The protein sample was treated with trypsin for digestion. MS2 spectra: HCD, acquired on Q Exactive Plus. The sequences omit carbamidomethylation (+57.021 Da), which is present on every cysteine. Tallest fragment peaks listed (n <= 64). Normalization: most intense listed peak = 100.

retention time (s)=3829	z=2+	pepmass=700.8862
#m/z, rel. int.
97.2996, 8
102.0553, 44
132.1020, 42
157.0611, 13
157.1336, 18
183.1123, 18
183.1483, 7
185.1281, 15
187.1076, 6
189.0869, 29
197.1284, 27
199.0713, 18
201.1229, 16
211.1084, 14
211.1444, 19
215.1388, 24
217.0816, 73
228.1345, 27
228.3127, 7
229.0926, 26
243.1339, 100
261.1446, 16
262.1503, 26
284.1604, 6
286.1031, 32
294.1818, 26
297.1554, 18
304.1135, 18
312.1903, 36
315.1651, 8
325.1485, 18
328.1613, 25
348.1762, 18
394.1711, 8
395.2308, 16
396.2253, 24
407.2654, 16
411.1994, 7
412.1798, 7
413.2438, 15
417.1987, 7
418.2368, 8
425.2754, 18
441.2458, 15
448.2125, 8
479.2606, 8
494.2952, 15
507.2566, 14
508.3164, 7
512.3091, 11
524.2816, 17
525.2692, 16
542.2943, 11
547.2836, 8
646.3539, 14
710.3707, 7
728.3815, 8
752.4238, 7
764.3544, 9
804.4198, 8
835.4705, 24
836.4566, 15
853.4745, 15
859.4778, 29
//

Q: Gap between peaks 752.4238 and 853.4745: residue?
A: The observed gap, 101.0507, agrees with the residue mass of threonine (T), 101.0477.

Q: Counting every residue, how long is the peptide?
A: Residues: 14.

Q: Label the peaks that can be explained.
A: 102.0553: Imm-E; 132.1020: y1; 211.1084: b2-NH3; 228.1345: b2; 229.0926: int NGG; 243.1339: y2-H2O; 261.1446: y2; 286.1031: int SSE-H2O; 294.1818: int TPL-H2O; 304.1135: int SSE; 312.1903: int TPL; 315.1651: int GGVT; 325.1485: b4-NH3; 328.1613: int NGGV; 348.1762: y3; 417.1987: y4-H2O; 425.2754: int PLTL; 441.2458: b5; 512.3091: int PLTLS; 524.2816: b6-H2O; 525.2692: b6-NH3; 542.2943: b6; 752.4238: b8; 835.4705: b9-H2O; 836.4566: b9-NH3; 853.4745: b9; 859.4778: y8

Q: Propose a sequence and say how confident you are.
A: LNGGVTPLTLSSEL - 0.99